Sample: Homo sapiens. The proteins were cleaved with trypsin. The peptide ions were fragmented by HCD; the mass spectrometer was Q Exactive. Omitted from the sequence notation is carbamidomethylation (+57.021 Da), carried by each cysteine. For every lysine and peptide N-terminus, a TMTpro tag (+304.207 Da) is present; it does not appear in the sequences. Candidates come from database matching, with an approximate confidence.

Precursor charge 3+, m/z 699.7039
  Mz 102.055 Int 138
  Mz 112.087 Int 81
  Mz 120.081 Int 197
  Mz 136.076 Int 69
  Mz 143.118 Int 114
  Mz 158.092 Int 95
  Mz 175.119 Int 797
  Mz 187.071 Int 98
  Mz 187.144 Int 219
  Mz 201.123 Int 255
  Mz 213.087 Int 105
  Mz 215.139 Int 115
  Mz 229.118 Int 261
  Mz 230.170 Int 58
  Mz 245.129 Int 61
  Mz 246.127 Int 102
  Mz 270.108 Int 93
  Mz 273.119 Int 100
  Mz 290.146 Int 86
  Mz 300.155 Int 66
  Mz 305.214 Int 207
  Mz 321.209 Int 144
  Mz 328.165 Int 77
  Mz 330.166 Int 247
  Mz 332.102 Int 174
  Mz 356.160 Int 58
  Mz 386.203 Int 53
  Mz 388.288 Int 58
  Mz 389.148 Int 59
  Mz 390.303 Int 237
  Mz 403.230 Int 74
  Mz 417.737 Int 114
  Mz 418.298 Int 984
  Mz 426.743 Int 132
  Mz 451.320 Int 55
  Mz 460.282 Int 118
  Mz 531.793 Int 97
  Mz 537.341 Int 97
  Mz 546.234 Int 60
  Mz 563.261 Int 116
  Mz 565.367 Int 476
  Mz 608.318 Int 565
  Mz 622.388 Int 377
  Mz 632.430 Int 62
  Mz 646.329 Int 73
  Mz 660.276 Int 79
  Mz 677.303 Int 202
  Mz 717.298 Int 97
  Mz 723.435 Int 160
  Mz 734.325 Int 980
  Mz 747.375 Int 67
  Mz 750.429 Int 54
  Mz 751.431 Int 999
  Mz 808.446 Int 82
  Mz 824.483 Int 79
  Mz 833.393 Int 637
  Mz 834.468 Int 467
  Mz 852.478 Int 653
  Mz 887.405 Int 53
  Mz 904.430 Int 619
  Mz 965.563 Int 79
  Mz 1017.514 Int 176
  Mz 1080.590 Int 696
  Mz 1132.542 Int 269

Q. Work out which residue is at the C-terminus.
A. Arginine, R.

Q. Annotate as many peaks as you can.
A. y1 (175.119); y2 (290.146); y3 (403.230); y4 (563.261); y5 (677.303); y6 (734.325); y7 (833.393); y8 (904.430); y9 (1017.514); y10 (1132.542); b1 (418.298); b2 (565.367); b3 (622.388); b4 (751.431); b5 (852.478); b6 (965.563); b7 (1080.590); y1-NH3 (158.092); y2-NH3 (273.119); y3-NH3 (386.203); y4-NH3 (546.234); y5-NH3 (660.276); y6-NH3 (717.298); y8-NH3 (887.405); b5-H2O (834.468); a1 (390.303); a4 (723.435); a5 (824.483); int GE (187.071); int TI-CO (187.144); int ID-CO (201.123); int TI (215.139); int ID (229.118); int DIA (300.155); int TID (330.166); int GNC (332.102); int CLD (389.148); imm. E (102.055); imm. R-NH3 (112.087); imm. F (120.081); whole tag (305.214)

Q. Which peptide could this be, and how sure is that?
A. IFGETIDIAVGNCLDR
Chance of being right: 0.99